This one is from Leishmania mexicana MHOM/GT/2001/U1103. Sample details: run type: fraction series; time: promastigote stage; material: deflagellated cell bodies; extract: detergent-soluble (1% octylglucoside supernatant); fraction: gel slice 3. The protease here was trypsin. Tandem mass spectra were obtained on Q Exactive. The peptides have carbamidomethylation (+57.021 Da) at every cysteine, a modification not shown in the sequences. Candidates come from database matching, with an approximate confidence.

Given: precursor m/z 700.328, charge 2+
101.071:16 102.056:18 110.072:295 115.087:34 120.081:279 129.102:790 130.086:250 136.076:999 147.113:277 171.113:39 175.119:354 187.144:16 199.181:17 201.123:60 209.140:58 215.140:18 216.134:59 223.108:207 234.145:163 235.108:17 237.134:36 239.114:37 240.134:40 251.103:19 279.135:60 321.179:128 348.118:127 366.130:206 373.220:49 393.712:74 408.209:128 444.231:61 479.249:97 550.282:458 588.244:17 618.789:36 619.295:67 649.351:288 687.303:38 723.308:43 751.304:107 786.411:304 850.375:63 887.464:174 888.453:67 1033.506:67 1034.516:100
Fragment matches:
ion	m/z
y1 +K	147.113
y2 +S	234.145
y3 +S	321.179
y4 +S	408.209
y5 +A	479.249
y6 +A	550.282
y7 +V	649.351
y8 +H	786.411
y8++	393.712
y9 +T	887.464
y9++	444.231
y10 +F	1034.516
y12++ +SD	618.789
b2 +YS	251.103
b3 +D	366.130
b6 +FTH	751.304
b7 +V	850.375
y1-H2O	129.102
y1-NH3	130.086
y2-H2O	216.134
b3-H2O	348.118
a2	223.108
a6	723.308
int(VA)	171.113
int(HV-CO)	209.140
int(HV)	237.134
int(TH)	239.114
imm(H)	110.072
imm(F)	120.081
imm(Y)	136.076
Best match: YSDFTHVAASSSK
Confidence: 0.99
Modifications: none
Molecular formula: C61H90N16O22
Monoisotopic mass: 1398.6416 Da
Share of listed intensity explained: 86%
Backbone bonds with an ion: 12 of 12
Measured neutral mass: 1398.641 Da